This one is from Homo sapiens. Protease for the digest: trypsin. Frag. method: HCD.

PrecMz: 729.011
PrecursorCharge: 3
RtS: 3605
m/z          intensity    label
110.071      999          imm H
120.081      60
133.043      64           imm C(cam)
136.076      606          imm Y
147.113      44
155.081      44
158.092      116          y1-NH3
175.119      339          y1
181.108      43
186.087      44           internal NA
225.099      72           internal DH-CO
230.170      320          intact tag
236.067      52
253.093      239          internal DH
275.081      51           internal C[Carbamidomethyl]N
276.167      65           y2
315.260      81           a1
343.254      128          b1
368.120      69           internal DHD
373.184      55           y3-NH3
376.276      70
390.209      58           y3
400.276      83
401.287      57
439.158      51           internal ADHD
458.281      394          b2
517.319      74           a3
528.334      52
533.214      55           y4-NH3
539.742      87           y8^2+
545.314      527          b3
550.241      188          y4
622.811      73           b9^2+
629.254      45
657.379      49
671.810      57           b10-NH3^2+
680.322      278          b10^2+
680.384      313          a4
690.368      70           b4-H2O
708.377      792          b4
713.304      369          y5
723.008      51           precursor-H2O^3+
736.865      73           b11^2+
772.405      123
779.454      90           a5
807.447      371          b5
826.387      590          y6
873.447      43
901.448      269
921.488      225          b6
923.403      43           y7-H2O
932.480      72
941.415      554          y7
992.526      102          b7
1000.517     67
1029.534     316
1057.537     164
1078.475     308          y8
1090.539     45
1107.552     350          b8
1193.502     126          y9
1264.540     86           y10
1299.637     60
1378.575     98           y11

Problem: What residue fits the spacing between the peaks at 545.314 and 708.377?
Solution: For a gap of 163.063, the match is tyrosine (Y), with residue mass 163.063.

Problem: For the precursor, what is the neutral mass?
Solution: Evaluating 3 × (m/z − 1.00728) gives 2184.011 Da.

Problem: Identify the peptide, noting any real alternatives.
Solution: {"[TMT6plex]-LDSYVNADHDLYC[Carbamidomethyl]NTR": "high, 99%"}

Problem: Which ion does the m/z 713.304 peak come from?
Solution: m/z 713.304, ion y5, the last 5 residues (YCNTR), charge 1+.

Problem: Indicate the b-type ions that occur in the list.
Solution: b1, b2, b3, b4, b5, b6, b7, b8, b9, b10 and b11.